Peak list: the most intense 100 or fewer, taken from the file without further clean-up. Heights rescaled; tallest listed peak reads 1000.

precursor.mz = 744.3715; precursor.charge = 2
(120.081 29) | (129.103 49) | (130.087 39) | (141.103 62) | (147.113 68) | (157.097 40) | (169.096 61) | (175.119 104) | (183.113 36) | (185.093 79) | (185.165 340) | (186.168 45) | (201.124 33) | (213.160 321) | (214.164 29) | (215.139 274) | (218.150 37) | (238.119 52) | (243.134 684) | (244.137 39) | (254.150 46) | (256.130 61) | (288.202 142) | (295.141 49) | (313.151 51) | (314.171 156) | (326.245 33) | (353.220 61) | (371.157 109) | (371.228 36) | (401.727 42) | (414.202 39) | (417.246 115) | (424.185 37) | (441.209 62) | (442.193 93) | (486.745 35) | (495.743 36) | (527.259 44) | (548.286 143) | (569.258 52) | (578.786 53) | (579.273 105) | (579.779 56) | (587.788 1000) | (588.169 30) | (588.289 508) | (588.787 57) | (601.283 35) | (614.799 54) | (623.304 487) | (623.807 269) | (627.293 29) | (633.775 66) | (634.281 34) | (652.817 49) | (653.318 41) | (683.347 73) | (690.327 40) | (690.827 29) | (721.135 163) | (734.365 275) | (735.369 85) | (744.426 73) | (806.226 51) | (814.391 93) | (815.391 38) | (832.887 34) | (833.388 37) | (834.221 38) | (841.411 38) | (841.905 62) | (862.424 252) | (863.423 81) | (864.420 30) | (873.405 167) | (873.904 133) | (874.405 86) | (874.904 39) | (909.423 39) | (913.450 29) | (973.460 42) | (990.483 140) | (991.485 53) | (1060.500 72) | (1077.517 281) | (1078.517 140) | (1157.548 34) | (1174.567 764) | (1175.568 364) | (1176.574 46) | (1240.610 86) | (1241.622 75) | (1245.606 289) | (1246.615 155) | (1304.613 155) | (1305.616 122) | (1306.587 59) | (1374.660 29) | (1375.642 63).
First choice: LEAPSQQWMELR (near certain)
Formula: C65H102N18O20S
Matched intensity: 67%
Bonds covered: 10 of 11
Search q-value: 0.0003
Precursor neutral mass: 1486.728 Da
Identified fragments: 141.103 is int AP-CO, 157.097 is int PS-CO, 169.096 is int AP, 175.119 is y1, 185.093 is int PS, 215.139 is a2, 238.119 is int APS-H2O, 243.134 is b2, 244.137 is b2 iso1, 256.130 is int APS, 288.202 is y2, 295.141 is int PSQ-H2O, 313.151 is int PSQ, 314.171 is b3, 417.246 is y3, 441.209 is int PSQQ, 486.745 is y7-H2O(2+), 495.743 is y7(2+), 548.286 is y4, 578.786 is y9-H2O(2+), 579.273 is y9-NH3(2+), 579.779 is y9-NH3(2+) iso1, 587.788 is y9(2+), 588.289 is y9(2+) iso1, 588.787 is y9(2+) iso2, 623.304 is y10(2+), 623.807 is y10(2+) iso1, 734.365 is y5, 735.369 is y5 iso1, 862.424 is y6, 863.423 is y6 iso1, 864.420 is y6 iso2, 973.460 is y7-NH3, 990.483 is y7, 991.485 is y7 iso1, 1077.517 is y8, 1078.517 is y8 iso1, 1157.548 is y9-NH3, 1174.567 is y9, 1175.568 is y9 iso1, 1176.574 is y9 iso2, 1245.606 is y10, 1246.615 is y10 iso1

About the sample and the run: Source organism: Rattus norvegicus. Experimental condition: strain: BXH6 recombinant inbred; material: liver; genotype: wild type. Protease: trypsin. The fragmentation method was HCD, and the measurements were made on Orbitrap Exploris 480.